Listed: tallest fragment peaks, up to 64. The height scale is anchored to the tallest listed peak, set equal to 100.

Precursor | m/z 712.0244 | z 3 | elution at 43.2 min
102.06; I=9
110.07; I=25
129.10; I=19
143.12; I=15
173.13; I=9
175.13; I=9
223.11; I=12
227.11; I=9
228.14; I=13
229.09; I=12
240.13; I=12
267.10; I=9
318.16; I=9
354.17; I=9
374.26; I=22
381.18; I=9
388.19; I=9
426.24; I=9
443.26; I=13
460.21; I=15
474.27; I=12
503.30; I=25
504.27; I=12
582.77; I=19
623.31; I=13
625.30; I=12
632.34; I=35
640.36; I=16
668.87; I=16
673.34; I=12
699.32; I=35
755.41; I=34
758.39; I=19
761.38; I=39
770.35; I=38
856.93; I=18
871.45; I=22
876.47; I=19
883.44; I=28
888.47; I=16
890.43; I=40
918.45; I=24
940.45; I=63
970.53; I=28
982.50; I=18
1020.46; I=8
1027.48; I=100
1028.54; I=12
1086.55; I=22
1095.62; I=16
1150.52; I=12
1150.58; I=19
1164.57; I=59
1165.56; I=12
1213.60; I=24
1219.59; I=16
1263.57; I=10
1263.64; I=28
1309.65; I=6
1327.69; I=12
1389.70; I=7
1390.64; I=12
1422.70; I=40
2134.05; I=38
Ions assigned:
102.06	immonium E
110.07	immonium H
143.12	a2
228.14	b3
460.21	internal SEKD
582.77	y10^2
623.31	y11-H2O^2
699.32	y5
770.35	y6
871.45	b9
883.44	y7
918.45	y16^2
940.45	y8
970.53	b10
982.50	y18^2
1027.48	y9
1263.64	y11
Matches:
  VAGASEKDIVHSGLAYTMER - 0.99
Modified residues: none
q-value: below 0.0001
Precursor neutral mass: 2133.051 Da

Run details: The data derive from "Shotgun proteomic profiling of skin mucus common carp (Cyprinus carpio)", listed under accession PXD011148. Origin (species): Cyprinus carpio. The study examines how common carp skin mucus proteins change after exposure to the ciliate parasite Ichthyophthirius multifiliis. Fish were exposed by cohabitation with naturally infected gourami, and their skin mucus was sampled at 1 and 9 days post-exposure, alongside non-exposed controls (3 fish per group). Sample conditions: material: skin mucus; treatment: Ichthyophthirius multifiliis exposure by cohabitation; time: 9 days post-exposure; group: exposed 9 days. Protein digestion was performed with trypsin. Instrument | TripleTOF 5600.